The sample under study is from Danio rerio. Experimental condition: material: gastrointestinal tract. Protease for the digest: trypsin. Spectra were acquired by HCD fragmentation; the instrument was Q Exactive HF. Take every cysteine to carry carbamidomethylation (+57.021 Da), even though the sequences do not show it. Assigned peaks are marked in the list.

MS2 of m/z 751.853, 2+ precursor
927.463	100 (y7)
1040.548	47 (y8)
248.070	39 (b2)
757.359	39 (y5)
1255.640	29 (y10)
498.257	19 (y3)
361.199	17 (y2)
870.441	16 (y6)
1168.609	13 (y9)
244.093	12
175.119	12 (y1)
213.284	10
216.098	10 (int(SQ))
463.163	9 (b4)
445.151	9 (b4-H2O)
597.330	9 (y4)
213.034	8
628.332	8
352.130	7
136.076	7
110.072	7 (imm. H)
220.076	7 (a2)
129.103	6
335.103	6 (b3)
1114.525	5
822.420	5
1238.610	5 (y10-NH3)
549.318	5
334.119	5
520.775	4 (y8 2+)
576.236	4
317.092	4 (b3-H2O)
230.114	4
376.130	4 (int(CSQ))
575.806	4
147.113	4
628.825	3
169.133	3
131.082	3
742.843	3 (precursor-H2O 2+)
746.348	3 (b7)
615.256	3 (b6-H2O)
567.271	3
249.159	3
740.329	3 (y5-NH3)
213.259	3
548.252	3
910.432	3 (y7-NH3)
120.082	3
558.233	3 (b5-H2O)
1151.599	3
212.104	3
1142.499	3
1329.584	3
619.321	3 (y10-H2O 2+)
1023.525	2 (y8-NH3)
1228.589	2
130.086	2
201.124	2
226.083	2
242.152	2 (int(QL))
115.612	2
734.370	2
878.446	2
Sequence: SCSQLGICVHWR (confidence 0.99)
Mods: only the fixed ones | Elemental formula: C63H99N21O18S2 | Monoisotopic mass: 1501.6918 Da | Explained intensity: 75% | Bonds covered: 10 of 11 | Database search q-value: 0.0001 | Source protein: Mucin-5B (muc2.1, A0AC58IXE6) | Protein's organism: Danio rerio | Precursor neutral mass: 1501.691 Da | Order taken from the database: S1-C2